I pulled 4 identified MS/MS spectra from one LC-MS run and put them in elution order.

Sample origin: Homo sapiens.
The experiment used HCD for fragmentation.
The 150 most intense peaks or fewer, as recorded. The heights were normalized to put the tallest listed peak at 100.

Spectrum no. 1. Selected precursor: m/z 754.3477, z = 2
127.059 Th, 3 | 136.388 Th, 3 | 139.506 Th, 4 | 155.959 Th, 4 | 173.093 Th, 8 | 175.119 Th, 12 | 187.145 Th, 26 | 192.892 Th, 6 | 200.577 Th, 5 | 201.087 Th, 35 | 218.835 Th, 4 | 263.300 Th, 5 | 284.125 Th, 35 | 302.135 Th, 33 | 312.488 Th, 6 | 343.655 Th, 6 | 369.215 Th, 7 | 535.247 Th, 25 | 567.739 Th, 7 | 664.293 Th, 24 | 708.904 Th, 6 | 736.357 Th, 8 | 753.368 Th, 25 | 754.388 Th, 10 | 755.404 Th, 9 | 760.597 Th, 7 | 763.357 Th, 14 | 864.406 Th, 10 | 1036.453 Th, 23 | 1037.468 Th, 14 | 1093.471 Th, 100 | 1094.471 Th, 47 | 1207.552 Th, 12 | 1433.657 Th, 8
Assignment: AETLGGN[Deamidated]TVESTGDR
Certainty: 99%
Precursor error: +0.7 ppm; Matched intensity: 66%; Cleavages seen: 9 of 14; Protein: Tumor necrosis factor receptor superfamily member 27 (EDA2R, Q9HAV5); Stretches of unproven order: A1-E2, G6-N7, S11-D14
Assignments: 173.093 (a2); 175.119 (y1); 201.087 (b2); 284.125 (b3-H2O); 302.135 (b3); 535.247 (y5); 664.293 (y6); 763.357 (y7); 864.406 (y8); 1036.453 (y10); 1093.471 (y11); 1094.471 (y11 iso1)

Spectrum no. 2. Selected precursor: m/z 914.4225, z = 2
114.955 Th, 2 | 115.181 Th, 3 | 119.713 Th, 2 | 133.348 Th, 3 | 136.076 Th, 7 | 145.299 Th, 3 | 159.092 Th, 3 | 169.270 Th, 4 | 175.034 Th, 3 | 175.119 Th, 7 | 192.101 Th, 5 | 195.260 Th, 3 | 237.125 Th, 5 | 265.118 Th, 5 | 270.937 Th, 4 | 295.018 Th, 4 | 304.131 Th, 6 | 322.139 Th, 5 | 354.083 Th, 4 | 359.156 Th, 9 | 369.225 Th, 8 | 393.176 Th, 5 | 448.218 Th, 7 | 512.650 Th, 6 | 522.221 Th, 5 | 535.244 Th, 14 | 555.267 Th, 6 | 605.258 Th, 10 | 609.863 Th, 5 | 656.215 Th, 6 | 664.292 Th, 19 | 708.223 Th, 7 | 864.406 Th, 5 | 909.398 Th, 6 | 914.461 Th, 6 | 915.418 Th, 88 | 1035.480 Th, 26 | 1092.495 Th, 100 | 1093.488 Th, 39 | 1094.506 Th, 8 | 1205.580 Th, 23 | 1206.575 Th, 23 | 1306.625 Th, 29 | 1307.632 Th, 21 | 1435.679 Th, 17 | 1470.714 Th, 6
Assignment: YTGAETLGGNTVESTGDR
Certainty: 99%
Precursor error: +1.2 ppm; Matched intensity: 60%; Cleavages seen: 12 of 17; Protein: Tumor necrosis factor receptor superfamily member 27 (EDA2R, Q9HAV5); Stretches of unproven order: Y1-T2, G9-N10, T11-V12, T15-D17
Assignments: 136.076 (Imm-Y); 175.119 (y1); 237.125 (a2); 265.118 (b2); 304.131 (b3-H2O); 322.139 (b3); 359.156 (TGAE internal); 393.176 (b4); 448.218 (y4); 522.221 (b5); 535.244 (y5); 605.258 (b6-H2O); 664.292 (y6); 864.406 (y8); 1035.480 (y10); 1092.495 (y11); 1205.580 (y12); 1206.575 (y12 iso1); 1306.625 (y13); 1307.632 (y13 iso1); 1435.679 (y14)

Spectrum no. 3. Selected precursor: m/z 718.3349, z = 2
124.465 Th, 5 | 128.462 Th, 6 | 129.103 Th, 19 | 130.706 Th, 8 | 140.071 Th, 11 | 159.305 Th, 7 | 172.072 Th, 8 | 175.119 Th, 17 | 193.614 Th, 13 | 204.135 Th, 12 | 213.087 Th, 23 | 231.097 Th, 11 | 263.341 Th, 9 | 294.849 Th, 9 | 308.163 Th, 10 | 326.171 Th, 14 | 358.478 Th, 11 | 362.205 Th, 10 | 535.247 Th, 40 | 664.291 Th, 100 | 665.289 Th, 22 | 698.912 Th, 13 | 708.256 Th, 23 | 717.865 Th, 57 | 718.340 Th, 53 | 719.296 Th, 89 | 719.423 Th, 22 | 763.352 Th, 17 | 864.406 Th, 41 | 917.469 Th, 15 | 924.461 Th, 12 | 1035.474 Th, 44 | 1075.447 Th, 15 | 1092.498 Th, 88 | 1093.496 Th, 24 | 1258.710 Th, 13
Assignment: ETLGGNTVESTGDR
Certainty: 99%
Precursor error: -2.4 ppm; Matched intensity: 57%; Cleavages seen: 8 of 13; Protein: Tumor necrosis factor receptor superfamily member 27 (EDA2R, Q9HAV5); Stretches of unproven order: E1-T2, G5-N6, S10-D13
Assignments: 172.072 (GN internal); 175.119 (y1); 213.087 (b2-H2O); 231.097 (b2); 326.171 (b3-H2O); 535.247 (y5); 664.291 (y6); 665.289 (y6 iso1); 718.340 (precursor^2); 763.352 (y7); 864.406 (y8); 1035.474 (y10); 1092.498 (y11); 1093.496 (y11 iso1)

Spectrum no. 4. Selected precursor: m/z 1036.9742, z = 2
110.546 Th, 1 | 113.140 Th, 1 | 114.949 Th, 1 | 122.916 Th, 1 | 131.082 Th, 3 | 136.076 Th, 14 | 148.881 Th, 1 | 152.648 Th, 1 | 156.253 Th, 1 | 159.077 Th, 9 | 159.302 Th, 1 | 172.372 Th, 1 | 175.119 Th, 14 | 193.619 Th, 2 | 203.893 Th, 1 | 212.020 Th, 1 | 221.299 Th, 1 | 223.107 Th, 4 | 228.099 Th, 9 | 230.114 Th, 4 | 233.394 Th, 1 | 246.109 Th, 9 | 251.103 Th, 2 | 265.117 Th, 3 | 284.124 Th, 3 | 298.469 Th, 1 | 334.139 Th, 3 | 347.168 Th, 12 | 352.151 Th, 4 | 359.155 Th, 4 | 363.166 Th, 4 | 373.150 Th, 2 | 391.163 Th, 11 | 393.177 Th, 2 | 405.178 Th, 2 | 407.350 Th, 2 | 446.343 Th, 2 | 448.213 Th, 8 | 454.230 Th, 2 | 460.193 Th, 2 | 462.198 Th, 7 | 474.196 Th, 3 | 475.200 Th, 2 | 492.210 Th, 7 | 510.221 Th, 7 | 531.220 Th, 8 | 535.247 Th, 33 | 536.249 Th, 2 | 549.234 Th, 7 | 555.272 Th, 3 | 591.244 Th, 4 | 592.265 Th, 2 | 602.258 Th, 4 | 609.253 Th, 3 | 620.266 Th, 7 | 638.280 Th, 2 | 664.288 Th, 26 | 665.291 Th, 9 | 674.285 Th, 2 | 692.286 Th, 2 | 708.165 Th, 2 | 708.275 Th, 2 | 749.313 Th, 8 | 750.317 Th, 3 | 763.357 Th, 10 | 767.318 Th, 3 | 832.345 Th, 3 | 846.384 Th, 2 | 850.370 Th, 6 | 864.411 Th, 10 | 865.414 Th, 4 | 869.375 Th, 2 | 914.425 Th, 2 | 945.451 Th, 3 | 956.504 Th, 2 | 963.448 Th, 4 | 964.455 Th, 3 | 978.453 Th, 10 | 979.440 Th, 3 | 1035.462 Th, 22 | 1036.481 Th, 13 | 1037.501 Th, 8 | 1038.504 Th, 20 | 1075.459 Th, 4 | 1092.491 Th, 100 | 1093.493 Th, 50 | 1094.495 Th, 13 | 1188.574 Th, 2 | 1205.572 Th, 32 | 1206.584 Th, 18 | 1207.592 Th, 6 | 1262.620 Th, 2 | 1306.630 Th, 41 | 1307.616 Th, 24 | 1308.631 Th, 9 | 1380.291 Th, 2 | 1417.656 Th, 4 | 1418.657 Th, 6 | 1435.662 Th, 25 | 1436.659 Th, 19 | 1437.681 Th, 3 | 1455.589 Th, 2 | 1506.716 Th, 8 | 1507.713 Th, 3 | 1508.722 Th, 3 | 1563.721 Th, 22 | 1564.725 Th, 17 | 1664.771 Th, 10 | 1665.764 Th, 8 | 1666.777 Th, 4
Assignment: SASYTGAETLGGNTVESTGDR
Certainty: 99%
Precursor error: +2.1 ppm; Matched intensity: 77%; Cleavages seen: 17 of 20; Protein: Tumor necrosis factor receptor superfamily member 27 (EDA2R, Q9HAV5); Stretches of unproven order: S1-A2, G19-D20
Assignments: 131.082 (a2); 136.076 (Imm-Y); 159.077 (b2); 175.119 (y1); 223.107 (SY-CO internal); 228.099 (b3-H2O); 230.114 (TGA internal); 246.109 (b3); 251.103 (SY internal); 265.117 (YT internal); 334.139 (SYT-H2O internal); 347.168 (y3); 352.151 (SYT internal); 359.155 (TGAE internal); 391.163 (b4-H2O); 393.177 (YTGA internal); 448.213 (y4); 492.210 (b5-H2O); 510.221 (b5); 535.247 (y5); 536.249 (y5 iso1); 549.234 (b6-H2O); 620.266 (b7-H2O); 638.280 (b7); 664.288 (y6); 665.291 (y6 iso1); 749.313 (b8-H2O); 750.317 (b8-H2O iso1); 763.357 (y7); 767.318 (b8); 846.384 (y8-H2O); 850.370 (b9-H2O); 864.411 (y8); 865.414 (y8 iso1); 914.425 (y18^2); 963.448 (b10-H2O); 964.455 (b10-H2O iso1); 978.453 (y9); 1075.459 (y11-NH3); 1092.491 (y11); 1093.493 (y11 iso1); 1094.495 (y11 iso2); 1205.572 (y12); 1206.584 (y12 iso1); 1207.592 (y12 iso2); 1306.630 (y13); 1417.656 (y14-H2O); 1418.657 (y14-NH3); 1435.662 (y14); 1436.659 (y14 iso1); 1506.716 (y15); 1507.713 (y15 iso1); 1508.722 (y15 iso2); 1563.721 (y16); 1564.725 (y16 iso1); 1664.771 (y17); 1665.764 (y17 iso1); 1666.777 (y17 iso2)